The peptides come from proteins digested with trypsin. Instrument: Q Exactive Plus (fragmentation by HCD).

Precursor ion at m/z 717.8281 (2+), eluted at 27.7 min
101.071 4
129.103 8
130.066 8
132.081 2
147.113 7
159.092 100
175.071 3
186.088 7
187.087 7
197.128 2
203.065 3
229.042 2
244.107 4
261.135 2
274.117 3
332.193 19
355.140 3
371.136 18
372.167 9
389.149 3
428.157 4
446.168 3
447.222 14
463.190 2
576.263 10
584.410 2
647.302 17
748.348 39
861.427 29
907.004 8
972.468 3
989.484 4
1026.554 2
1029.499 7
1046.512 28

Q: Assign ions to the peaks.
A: 147.113 y1, 332.193 y3, 447.222 y4, 576.263 y5, 647.302 y6, 748.348 y7, 861.427 y8, 989.484 y9, 1046.512 y10, 203.065 b2, 389.149 b3, 446.168 b4, 129.103 y1-H2O, 972.468 y9-NH3, 1029.499 y10-NH3, 371.136 b3-H2O, 428.157 b4-H2O, 175.071 a2, 186.088 internal GQ, 244.107 internal WG, 274.117 internal SW, 372.167 internal WGQ, 101.071 Q immonium, 159.092 W immonium

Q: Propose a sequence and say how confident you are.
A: {"DSWGQITAEDGQK": 0.99}